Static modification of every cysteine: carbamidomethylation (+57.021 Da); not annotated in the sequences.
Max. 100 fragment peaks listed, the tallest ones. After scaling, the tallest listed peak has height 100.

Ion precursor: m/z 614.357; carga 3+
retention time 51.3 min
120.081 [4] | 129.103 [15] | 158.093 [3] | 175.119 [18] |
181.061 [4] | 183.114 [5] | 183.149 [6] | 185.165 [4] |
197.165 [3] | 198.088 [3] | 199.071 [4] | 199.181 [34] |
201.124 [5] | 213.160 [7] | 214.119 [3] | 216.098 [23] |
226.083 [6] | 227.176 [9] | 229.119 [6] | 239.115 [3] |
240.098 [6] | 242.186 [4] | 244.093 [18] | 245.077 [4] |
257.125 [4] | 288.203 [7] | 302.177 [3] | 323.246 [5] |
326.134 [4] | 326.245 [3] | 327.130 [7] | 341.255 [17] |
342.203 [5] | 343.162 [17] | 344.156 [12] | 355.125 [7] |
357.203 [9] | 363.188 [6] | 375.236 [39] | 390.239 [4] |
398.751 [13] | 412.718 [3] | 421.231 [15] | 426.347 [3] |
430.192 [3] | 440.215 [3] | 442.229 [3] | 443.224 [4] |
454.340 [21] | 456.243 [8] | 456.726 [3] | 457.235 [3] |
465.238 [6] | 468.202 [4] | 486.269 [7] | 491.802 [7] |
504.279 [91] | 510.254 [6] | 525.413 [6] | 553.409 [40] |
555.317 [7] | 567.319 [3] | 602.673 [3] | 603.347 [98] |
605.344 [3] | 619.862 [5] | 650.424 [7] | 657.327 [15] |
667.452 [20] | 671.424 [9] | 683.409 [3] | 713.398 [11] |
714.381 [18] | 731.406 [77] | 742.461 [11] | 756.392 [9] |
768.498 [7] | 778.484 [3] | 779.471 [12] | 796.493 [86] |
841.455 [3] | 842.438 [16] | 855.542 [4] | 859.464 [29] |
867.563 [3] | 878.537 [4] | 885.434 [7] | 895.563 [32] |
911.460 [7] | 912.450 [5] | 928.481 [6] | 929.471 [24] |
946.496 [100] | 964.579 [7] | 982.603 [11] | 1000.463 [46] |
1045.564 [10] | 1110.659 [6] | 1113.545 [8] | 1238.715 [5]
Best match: KLVLVNEVSQQVESLR
Reliability: 99%
Next best: nothing close
Formula: C80H141N23O26
Calculated monoisotopic mass: 1840.0418 Da
Matched intensity: 79%
Cleavages seen: 14 of 15
Source protein: Small RNA 2'-O-methyltransferase (HENMT1, Q5T8I9)
Taxon: Homo sapiens
What each peak is: y_1 = 175.119, y_2 = 288.203, y_3 = 375.236, y_4 = 504.279, y_5 = 603.347, y_5²⁺ = 302.177, y_6 = 731.406, y_7 = 859.464, y_8 = 946.496, y_9 = 1045.564, b_2 = 242.186, b_3 = 341.255, b_4 = 454.340, b_5 = 553.409, b_6 = 667.452, b_7 = 796.493, b_7²⁺ = 398.751, b_8 = 895.563, b_9 = 982.603, b_9²⁺ = 491.802, b_10 = 1110.659, b_11 = 1238.715, b_11²⁺ = 619.862, y_1-NH3 = 158.093, y_4-H2O = 486.269, y_6-H2O = 713.398, y_6-NH3 = 714.381, y_6-H2O²⁺ = 357.203, y_7-H2O = 841.455, y_7-NH3 = 842.438, y_7-H2O²⁺ = 421.231, y_8-H2O = 928.481, y_8-NH3 = 929.471, y_8-NH3²⁺ = 465.238, b_3-H2O = 323.246, b_6-NH3 = 650.424, b_7-H2O = 778.484, b_7-NH3 = 779.471, b_7-NH3²⁺ = 390.239, b_8-NH3 = 878.537, b_9-H2O = 964.579, a_4 = 426.347, a_5 = 525.413, a_7 = 768.498, a_8 = 867.563, internal SL-H2O = 183.114, internal LV-CO = 185.165, internal SQ-H2O = 198.088, internal SL = 201.124, internal LV = 213.160, internal VN = 214.119, internal SQ = 216.098, internal NE-H2O = 226.083, internal EV = 229.119, internal NE = 244.093, internal QQ = 257.125, internal LVL = 326.245, internal VNE = 343.162, internal SQQ = 344.156, internal NEVS = 430.192, internal VNEV = 442.229, internal VSQQ = 443.224, internal LVNE = 456.243

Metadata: Source species: Homo sapiens. Fragment ions were generated by HCD.